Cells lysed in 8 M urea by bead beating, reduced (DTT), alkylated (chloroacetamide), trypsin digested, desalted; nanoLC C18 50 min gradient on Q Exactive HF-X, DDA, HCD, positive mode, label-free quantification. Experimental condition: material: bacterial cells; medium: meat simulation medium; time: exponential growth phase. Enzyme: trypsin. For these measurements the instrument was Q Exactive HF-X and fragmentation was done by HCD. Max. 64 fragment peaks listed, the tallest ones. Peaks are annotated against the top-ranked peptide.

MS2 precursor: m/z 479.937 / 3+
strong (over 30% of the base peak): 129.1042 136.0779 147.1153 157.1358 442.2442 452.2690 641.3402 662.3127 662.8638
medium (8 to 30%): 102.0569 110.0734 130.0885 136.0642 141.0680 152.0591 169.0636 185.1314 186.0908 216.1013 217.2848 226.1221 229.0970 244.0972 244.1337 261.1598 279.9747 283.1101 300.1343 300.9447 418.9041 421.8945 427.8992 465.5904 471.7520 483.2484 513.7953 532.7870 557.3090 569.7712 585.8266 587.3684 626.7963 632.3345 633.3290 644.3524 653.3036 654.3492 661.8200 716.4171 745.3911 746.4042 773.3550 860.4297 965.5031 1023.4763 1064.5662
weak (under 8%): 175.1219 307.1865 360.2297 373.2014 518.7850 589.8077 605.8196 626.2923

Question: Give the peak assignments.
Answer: 102.0569 -> imm. E, 129.1042 -> y(1)-H2O, 130.0885 -> y(1)-NH3, 147.1153 -> y(1), 157.1358 -> a(2), 185.1314 -> b(2), 244.1337 -> y(2)-NH3, 261.1598 -> y(2), 360.2297 -> y(3), 442.2442 -> y(13)³⁺, 513.7953 -> y(9)²⁺, 557.3090 -> y(10)²⁺, 585.8266 -> y(11)²⁺, 654.3492 -> y(13)-NH3²⁺, 662.8638 -> y(13)²⁺

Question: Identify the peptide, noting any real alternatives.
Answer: IAT[Dehydrated]GSGRPVQEVNK (strong, 90%)